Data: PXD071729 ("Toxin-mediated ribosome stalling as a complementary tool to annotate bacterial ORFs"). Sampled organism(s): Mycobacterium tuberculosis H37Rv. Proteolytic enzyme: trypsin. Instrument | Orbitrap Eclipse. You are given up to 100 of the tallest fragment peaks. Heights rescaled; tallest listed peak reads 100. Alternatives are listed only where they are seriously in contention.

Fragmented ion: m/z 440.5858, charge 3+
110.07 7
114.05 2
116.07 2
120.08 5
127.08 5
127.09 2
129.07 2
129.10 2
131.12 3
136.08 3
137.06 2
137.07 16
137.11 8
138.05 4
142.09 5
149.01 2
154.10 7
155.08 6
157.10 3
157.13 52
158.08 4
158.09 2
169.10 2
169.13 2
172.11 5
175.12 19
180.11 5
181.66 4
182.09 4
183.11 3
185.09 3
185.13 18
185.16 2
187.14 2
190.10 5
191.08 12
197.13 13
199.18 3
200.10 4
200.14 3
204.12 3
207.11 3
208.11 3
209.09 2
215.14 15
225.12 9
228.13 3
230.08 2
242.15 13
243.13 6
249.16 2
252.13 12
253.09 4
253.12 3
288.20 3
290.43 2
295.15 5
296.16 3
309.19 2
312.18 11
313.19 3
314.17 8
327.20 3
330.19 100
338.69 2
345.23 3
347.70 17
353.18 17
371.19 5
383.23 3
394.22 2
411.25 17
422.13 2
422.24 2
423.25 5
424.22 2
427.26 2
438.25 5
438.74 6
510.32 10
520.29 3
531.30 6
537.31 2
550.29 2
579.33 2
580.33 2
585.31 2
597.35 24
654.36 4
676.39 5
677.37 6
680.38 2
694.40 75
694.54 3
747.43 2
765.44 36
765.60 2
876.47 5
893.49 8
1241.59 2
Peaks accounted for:
110.07: Imm-H
157.10: int PS-CO
157.13: a2
158.09: y1-NH3
169.10: int AP
172.11: int QA-CO
175.12: y1
185.09: int PS
185.13: b2
200.10: int QA
215.14: int LE-CO
225.12: int LE-H2O
242.15: int LQ
243.13: int LE
295.15: y2-NH3
296.16: b3-H2O
312.18: y2
313.19: int LQA
314.17: b3
347.70: y6++
353.18: int ELQ-H2O
371.19: int ELQ
383.23: y7++
394.22: y3-NH3
411.25: y3
427.26: b4
438.25: y8-H2O++
438.74: y8-H2O++ iso1
510.32: y4
520.29: int PSVVH
579.33: y5-H2O
597.35: y5
676.39: y6-H2O
677.37: y6-NH3
694.40: y6
747.43: y7-H2O
765.44: y7
876.47: y8-NH3
893.49: y8
Call: ALELQAPSVVHR
Assignment confidence: near certain, 99%
Mods: none
Chemical formula: C58H98N18O17
Calculated monoisotopic mass: 1318.7357 Da
Precursor mass error: -0.1 ppm
Share of listed intensity explained: 57%
Bond coverage: 10 of 11
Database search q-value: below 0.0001
Protein match: ATP synthase subunit alpha (atpA, P9WPU7)
Species: Mycobacterium tuberculosis
Observed mass: 1318.736 Da